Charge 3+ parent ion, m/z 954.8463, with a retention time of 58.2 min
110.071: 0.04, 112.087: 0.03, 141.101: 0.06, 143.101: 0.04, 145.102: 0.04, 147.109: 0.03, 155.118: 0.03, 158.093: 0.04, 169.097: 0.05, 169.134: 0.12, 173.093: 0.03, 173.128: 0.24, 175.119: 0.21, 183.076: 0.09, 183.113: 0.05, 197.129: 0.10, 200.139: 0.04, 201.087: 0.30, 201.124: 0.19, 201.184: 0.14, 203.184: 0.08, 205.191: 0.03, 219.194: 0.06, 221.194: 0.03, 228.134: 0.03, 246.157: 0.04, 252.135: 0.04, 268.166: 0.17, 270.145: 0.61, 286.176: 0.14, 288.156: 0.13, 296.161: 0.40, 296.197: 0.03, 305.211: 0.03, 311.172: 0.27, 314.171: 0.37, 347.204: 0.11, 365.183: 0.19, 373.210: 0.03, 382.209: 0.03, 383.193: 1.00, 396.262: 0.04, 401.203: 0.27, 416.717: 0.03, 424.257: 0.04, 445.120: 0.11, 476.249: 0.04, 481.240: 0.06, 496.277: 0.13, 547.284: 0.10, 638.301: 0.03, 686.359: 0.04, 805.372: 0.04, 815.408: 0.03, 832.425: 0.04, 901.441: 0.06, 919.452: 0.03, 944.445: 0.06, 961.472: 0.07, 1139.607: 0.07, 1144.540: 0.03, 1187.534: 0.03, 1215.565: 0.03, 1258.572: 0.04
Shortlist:
1. [Acetyl]-ASLSLAPVNIFK[iTRAQ8plex]AGADEERAETAR (99%)
PTMs: acetylation on the N-terminus and an iTRAQ 8-plex tag on K12
Theoretical neutral mass: 2861.5190 Da
Precursor mass error: -0.7 ppm
Cleavages seen: 12 of 23
Residues the ladder does not order: A1-S2, L5-A6, P7-K12, A13-D16, E18-R19
Fragment assignments: 383.193: b4-H2O | 270.145: internal SLS-H2O | 296.161: b3-H2O | 314.171: b3 | 201.087: b2 | 401.203: b4 | 311.172: internal PVN | 173.128: internal SL-CO | 175.119: y1 | 201.124: internal SL | 268.166: internal APV | 286.176: a3 | 496.277: b5-H2O | 288.156: internal SLS | 169.134: internal PV-CO | 347.204: y3 | 547.284: y5 | 197.129: internal PV | 183.076: b2-H2O | 1139.607: y18++ | 961.472: y8 | 481.240: y8++ | 944.445: y8-NH3 | 141.101: internal AP-CO | 169.097: internal AP | 183.113: internal SL-H2O | 1258.572: y12-NH3 | 424.257: internal PVNI | 200.139: internal NI-CO | 246.157: y2 | 832.425: y7 | 476.249: y4 | 686.359: y6-NH3 | 158.093: y1-NH3 | 1187.534: y11-NH3 | 638.301: y12++ | 373.210: a4 | 173.093: a2 | 112.087: Imm-R-NH3 | 382.209: internal APVN | 228.134: internal NI | 416.717: y7++ | 305.211: tag ion | 815.408: y7-NH3

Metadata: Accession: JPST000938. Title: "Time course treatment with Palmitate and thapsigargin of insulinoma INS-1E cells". The sample originates from Rattus rattus. Experimental condition: material: INS-1E insulinoma cells; strain: INS-1E. Digestion protease: trypsin. Mass spectrometer LTQ Orbitrap Velos, fragmentation HCD.